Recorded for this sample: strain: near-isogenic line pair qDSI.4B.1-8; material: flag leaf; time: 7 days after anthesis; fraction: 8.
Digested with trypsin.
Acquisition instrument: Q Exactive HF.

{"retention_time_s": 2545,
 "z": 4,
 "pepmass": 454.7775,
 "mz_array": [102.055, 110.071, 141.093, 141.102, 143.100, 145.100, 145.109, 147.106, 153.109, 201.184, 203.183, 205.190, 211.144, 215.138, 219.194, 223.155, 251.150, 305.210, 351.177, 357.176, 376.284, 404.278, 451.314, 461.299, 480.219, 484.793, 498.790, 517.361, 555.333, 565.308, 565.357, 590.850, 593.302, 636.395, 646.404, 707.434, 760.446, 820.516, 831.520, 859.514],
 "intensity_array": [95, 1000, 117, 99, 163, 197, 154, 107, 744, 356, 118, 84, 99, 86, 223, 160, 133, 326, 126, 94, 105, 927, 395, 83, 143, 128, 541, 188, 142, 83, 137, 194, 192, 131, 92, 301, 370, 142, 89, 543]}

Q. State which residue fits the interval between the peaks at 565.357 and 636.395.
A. Subtraction gives 71.038, which matches the residue mass of alanine (A) (71.037).

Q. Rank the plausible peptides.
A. (+304.21)-VLENVHIAANK(+304.21), confident, 99%

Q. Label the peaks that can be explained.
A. {"immonium H": 110.071, "b1+": 404.278, "b5+": 859.514, "b6++": 498.790, "y1+": 451.314, "b4+": 760.446, "cleaved tag": 305.210, "y4+": 707.434, "b8++": 590.850, "b2+": 517.361, "internal HI-CO": 223.155, "internal ENVH": 480.219, "b7++": 555.333, "y5+": 820.516, "y2+": 565.357, "internal HI": 251.150, "y3+": 636.395, "internal NVH": 351.177, "a1+": 376.284, "immonium E": 102.055, "internal LEN": 357.176, "b3+": 646.404, "a5+": 831.520}

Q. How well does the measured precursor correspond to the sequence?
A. The theoretical value, m/z 454.7780, yields a relative error of -1.0 ppm.

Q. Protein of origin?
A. Serine hydroxymethyltransferase (LOC123096060, A0A0C4BJE5), residues 397 to 407 (other genes whose proteins hold it: 1).

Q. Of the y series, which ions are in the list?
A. y1, y2, y3, y4 and y5.